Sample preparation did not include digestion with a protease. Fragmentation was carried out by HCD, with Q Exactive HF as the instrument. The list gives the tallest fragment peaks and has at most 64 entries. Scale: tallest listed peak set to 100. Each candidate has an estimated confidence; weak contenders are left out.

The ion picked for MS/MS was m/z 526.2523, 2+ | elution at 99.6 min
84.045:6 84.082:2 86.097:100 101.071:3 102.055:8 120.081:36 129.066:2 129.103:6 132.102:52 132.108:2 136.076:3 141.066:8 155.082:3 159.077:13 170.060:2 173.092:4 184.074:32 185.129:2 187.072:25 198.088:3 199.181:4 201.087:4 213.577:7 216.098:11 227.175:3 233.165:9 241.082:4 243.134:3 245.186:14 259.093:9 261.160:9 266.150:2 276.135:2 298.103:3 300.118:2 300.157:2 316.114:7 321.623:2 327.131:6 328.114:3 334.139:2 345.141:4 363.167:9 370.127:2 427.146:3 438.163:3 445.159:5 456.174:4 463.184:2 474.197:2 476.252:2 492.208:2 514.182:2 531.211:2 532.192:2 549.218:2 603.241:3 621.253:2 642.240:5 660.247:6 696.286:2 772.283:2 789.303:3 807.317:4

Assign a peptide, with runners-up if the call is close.
  GEEESQFLL [0.99]

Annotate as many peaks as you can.
86.10 imm. L/I, 132.10 y1, 120.08 imm. F, 187.07 b2, 245.19 y2, 159.08 a2, 216.10 internal SQ, 363.17 internal SQF, 233.17 internal FL-CO, 261.16 internal FL, 259.09 internal EE, 102.06 imm. E, 316.11 b3, 660.25 b6, 327.13 internal ESQ-H2O, 84.05 imm. E-H2O, 642.24 b6-H2O, 445.16 b4, 241.08 internal EE-H2O, 807.32 b7, 345.14 internal ESQ, 227.18 y2-H2O, 427.15 b4-H2O, 789.30 b7-H2O, 298.10 b3-H2O, 101.07 imm. Q, 198.09 internal SQ-H2O, 276.14 internal QF, 532.19 b5, 514.18 b5-H2O, 492.21 internal ESQF, 476.25 internal SQFL

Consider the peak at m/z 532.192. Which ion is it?
m/z 532.192 = b5; the first 5 residues (GEEES), charge 1+.

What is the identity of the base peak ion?
At m/z 86.097: imm. L/I, corresponding to the immonium ion of leucine or isoleucine.

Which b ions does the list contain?
b2, b3, b4, b5, b6 and b7.